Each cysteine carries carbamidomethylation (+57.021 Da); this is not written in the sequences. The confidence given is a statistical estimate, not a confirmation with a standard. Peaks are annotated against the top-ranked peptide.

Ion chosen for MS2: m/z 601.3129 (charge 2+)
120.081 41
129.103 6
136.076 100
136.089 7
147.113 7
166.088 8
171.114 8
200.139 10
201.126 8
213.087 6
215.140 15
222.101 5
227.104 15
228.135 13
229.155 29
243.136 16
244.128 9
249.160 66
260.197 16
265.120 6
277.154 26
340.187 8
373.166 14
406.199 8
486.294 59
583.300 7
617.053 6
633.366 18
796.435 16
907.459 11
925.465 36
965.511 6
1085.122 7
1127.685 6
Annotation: 147.113 = y1, 260.197 = y2, 486.294 = y4, 633.366 = y5, 796.435 = y6, 925.465 = y7, 277.154 = b2, 406.199 = b3, 129.103 = y1-H2O, 907.459 = y7-H2O, 249.160 = a2, 215.140 = int LE-CO, 227.104 = int PE, 243.136 = int LE, 340.187 = int PEL, 120.081 = imm(F), 136.076 = imm(Y)
Proposed peptide: YLEYFPELK
Conf.: confident, 99%
Elemental formula: C60H84N10O16
Precursor error: +3.8 ppm
Matched intensity: 75%
Bonds covered: 6 of 8
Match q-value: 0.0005
Protein match: Aminopeptidase B (rnpep, Q6DGD8)
Residues: 439-447
Protein's organism: Danio rerio

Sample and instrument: Sampled organism(s): Danio rerio. Conditions of this sample: material: gut; genotype: wild type. Proteins were subjected to digestion with trypsin. MS instrument: Orbitrap Exploris 480 | fragmentation: HCD.